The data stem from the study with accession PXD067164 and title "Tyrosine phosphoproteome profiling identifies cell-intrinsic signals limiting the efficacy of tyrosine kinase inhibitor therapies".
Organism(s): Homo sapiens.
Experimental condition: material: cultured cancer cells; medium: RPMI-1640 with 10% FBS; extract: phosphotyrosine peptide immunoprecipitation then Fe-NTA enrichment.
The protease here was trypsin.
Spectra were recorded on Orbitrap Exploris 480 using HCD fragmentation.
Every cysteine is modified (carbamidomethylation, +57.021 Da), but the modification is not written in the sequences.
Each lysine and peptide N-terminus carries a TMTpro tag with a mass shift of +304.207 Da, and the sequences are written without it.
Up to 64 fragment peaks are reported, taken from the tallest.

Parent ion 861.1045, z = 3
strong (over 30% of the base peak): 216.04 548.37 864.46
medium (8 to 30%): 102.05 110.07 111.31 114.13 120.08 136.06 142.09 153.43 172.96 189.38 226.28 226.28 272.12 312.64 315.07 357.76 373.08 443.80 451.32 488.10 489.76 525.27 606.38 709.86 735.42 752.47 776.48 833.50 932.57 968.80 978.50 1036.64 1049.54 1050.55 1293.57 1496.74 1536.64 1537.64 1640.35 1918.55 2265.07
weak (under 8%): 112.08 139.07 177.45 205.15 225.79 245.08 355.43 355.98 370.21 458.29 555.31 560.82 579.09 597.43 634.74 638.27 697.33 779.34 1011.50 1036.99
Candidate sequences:
#1 STLEENAY[Phospho]EDIVGDLPK | 99%
Calculated monoisotopic mass: 2580.2857 Da
Precursor error: +2.3 ppm
Matched intensity: 42%
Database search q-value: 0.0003
Measured neutral mass: 2580.292 Da
Stretches of unproven order: S1-L3, Y8-D10, D14-L15
Peak identities: y2 (548.37), Imm-Y(ph) (216.04), b5 (864.46), y5 (833.50), b6 (978.50), b4 (735.42), b3 (606.38), y1 (451.32), y6 (932.57), Imm-E (102.05), y4 (776.48), b7 (1049.54), b10 (1536.64), int(VGD) (272.12), int(Y[Phospho]ED) (488.10)